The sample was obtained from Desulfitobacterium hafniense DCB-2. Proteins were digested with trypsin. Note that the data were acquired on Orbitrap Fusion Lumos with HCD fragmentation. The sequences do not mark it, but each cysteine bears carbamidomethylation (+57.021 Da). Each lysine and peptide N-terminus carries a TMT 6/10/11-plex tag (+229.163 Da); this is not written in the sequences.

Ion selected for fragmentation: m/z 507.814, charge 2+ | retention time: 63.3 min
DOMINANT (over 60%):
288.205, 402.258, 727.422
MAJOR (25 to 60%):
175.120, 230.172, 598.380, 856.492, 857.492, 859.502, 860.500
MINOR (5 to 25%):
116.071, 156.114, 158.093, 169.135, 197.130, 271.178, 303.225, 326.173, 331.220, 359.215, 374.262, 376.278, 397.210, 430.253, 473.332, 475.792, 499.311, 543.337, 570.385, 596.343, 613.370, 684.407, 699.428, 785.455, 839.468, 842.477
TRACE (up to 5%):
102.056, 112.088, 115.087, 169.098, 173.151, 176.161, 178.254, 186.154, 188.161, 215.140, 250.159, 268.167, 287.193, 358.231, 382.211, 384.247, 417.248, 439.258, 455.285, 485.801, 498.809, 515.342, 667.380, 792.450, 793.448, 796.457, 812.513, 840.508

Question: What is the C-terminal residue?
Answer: Residue: arginine (R).

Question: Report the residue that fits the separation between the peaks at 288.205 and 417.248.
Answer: A difference of 129.043 is observed; it matches glutamate (E), residue mass 129.043.

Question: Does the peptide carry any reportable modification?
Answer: None.

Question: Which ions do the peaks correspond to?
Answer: 175.12 [y1 +R], 288.21 [y2 +I], 417.25 [y3 +E], 613.37 [y5 +PV], 684.41 [y6 +A], 331.22 [b1 +T], 402.26 [b2 +A], 499.31 [b3 +P], 598.38 [b4 +V], 727.42 [b5 +E], 840.51 [b6 +I], 158.09 [y1-NH3], 271.18 [y2-NH3], 596.34 [y5-NH3], 667.38 [y6-NH3], 384.25 [b2-H2O], 303.23 [a1], 374.26 [a2], 570.39 [a4], 699.43 [a5], 812.51 [a6], 498.81 [prec-H2O^2], 169.10 [internal-AP], 169.14 [internal-PV-CO], 197.13 [internal-PV], 268.17 [internal-APV], 326.17 [internal-PVE], 397.21 [internal-APVE], 439.26 [internal-PVEI], 102.06 [E immonium], 112.09 [R-NH3 immonium], 230.17 [whole tag]

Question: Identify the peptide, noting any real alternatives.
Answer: TAPVEIR (99%)

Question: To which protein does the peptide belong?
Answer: Glutamyl-tRNA reductase (hemA, B8G2M3), residues 12 to 18.

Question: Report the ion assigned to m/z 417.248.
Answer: The signal at m/z 417.248 is annotated y3: the last 3 residues (EIR), charge 1+.